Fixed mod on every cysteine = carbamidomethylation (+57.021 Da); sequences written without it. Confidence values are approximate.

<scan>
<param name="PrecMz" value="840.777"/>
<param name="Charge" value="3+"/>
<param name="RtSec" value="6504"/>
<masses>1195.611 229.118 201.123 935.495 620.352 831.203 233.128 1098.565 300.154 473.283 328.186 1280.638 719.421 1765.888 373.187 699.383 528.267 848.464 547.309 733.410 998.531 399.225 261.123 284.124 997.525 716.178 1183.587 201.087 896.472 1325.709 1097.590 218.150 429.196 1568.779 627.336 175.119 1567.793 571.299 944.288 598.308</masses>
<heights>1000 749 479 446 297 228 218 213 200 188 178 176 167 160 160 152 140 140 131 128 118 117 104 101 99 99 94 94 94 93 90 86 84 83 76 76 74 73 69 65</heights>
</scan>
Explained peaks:
mz,ion
175.119,y1 +R
473.283,y4 +GIQ
620.352,y5 +F
719.421,y6 +V
848.464,y7 +E
935.495,y8 +S
1098.565,y9 +Y
1195.611,y10 +P
598.308,y10^2
1567.793,y13 +PFQ
1765.888,y15 +PT
229.118,b2 +VE
328.186,b3 +V
399.225,b4 +A
528.267,b5 +E
627.336,b6 +V
1325.709,b12
201.123,a2
201.087,int(AE)
233.128,int(PY-CO)
261.123,int(PY)
300.154,int(EVA)
373.187,int(PFQ)
429.196,int(EVAE)
Peptide matches:
1. VEVAEVKPTPFQPYSEVFGIQR (confidence 99%)
Share of listed intensity explained: 75%
Bonds covered: 15 of 21
Organism: Glycine max
Neutral mass: 2519.309 Da

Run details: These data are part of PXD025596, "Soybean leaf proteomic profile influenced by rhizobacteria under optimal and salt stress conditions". The origin of the sample is Glycine max. The protein sample was treated with trypsin for digestion. These spectra were measured on Q Exactive HF.